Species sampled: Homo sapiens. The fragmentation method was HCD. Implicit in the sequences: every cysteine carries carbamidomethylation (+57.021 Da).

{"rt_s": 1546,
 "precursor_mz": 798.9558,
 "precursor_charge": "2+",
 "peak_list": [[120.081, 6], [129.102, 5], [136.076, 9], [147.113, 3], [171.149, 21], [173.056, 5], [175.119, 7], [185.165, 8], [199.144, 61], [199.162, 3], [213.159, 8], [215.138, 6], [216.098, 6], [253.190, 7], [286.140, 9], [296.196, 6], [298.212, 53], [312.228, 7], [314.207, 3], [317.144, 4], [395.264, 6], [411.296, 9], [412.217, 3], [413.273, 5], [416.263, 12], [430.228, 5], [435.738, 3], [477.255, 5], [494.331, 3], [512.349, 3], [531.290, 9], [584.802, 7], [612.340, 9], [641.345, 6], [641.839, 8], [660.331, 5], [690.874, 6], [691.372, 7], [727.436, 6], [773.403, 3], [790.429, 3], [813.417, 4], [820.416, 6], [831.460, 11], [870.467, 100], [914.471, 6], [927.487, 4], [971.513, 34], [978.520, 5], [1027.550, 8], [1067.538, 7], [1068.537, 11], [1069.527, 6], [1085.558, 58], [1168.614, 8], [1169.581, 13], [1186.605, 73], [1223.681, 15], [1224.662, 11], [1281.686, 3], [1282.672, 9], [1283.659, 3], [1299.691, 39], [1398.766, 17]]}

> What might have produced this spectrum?
VVVLTNTPLEDQLR (prob. 0.99)

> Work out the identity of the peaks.
y7 (870.467), y10 (1186.605), b2 (199.144), y9 (1085.558), b3 (298.212), y11 (1299.691), y8 (971.513), a2 (171.149), y12 (1398.766), y10-NH3 (1169.581), y3 (416.263), y9-NH3 (1068.537), y11-NH3 (1282.672), y4 (531.290), b4 (411.296), int(VL-CO) (185.165), int(VL) (213.159), y11-NH3^2+ (641.839), y10-H2O^2+ (584.802), y1 (175.119), y12-NH3^2+ (691.372), y9-H2O (1067.538), int(VVL) (312.228), int(LT) (215.138), b7 (727.436), y11-H2O^2+ (641.345), int(VLT-H2O) (296.196), y12-H2O^2+ (690.874), int(TN) (216.098), int(LTNT) (430.228), int(VVLT) (413.273), y5 (660.331), y8-H2O^2+ (477.255), int(TNT) (317.144), b5 (512.349), y7^2+ (435.738), int(VLT) (314.207), b5-H2O (494.331), y11-H2O (1281.686)

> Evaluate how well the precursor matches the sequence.
Computed m/z 798.9514, giving +5.5 ppm error.

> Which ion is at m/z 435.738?
The m/z 435.738 peak is y7^2+, meaning the last 7 residues (PLEDQLR), charge 2+.